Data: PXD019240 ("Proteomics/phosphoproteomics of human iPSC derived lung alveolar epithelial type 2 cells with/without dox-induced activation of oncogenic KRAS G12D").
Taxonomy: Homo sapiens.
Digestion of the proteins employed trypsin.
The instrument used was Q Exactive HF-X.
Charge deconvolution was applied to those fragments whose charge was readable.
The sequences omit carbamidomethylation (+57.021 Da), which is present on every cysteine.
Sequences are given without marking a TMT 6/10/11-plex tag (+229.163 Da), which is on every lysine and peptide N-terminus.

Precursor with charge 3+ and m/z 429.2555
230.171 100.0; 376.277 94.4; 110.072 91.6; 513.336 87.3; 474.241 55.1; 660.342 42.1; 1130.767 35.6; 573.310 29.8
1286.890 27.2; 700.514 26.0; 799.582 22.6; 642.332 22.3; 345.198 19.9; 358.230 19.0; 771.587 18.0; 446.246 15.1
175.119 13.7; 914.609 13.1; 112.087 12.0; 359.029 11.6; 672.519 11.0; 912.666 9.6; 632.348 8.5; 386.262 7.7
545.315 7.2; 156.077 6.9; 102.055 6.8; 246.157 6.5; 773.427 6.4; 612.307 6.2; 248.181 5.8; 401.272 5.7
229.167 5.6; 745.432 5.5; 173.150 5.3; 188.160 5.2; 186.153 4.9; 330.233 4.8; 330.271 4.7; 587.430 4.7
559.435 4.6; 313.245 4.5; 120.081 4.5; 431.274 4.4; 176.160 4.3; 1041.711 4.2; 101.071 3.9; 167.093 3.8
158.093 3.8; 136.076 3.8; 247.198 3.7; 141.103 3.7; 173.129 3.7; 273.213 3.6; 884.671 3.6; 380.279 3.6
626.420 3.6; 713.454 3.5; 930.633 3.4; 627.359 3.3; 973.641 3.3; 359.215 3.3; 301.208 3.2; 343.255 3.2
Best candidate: DEVSLHK, probability 98%
Mods: only the fixed ones | Chemical formula: C51[13C]8H98N12[15N]2O17 | Calculated mass: 1284.7443 Da | Bonds covered: 6 of 6 | Organism: Homo sapiens | Measured neutral mass: 1284.745 Da | Residues the ladder does not order: none
Ions assigned: y1 at 376.277, y2 at 513.336, y3 at 626.420, y4 at 713.454, b1 at 345.198, b2 at 474.241, b3 at 573.310, b4 at 660.342, b5 at 773.427, b4-H2O at 642.332, a2 at 446.246, a3 at 545.315, a4 at 632.348, a5 at 745.432, E immonium at 102.055, H immonium at 110.072, tag ion at 230.171